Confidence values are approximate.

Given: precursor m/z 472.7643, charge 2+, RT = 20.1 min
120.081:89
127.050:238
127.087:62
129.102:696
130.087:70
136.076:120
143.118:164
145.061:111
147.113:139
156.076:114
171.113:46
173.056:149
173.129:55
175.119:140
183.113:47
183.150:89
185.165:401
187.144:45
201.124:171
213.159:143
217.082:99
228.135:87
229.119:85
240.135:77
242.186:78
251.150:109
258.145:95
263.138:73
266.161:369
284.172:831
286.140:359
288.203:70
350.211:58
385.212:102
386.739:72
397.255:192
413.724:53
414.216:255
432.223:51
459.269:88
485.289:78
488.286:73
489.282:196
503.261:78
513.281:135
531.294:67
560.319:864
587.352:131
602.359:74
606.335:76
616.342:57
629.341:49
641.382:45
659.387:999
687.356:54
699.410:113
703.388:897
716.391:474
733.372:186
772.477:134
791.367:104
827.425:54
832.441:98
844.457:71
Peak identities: 147.113 (y1+ +K), 284.172 (y2+ +H), 397.255 (y3+ +I), 560.319 (y4+ +Y), 659.387 (y5+ +V), 772.477 (y6+ +I), 386.739 (y6++), 173.056 (b2+ +GD), 286.140 (b3+ +I), 385.212 (b4+ +V), 129.102 (y1-H2O+), 130.087 (y1-NH3+), 266.161 (y2-H2O+), 145.061 (a2+), 258.145 (a3+), 414.216 (int YIH), 513.281 (int VYIH), 136.076 (immonium Y)
First choice: GDIVYIHK
Confidence in the match: confident
Next best: none in contention
Elemental formula: C44H69N11O12
Calculated mass: 943.5127 Da
Error: +1.4 ppm
Matched intensity: 50%
Backbone bonds with an ion: 6 of 7
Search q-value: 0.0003
Order not shown by the fragments: G1-D2

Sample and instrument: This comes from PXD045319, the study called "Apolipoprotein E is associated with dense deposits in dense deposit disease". Origin (species): Homo sapiens. Sample details: material: laser-microdissected glomeruli (FFPE kidney biopsy). Proteolysis was carried out with trypsin.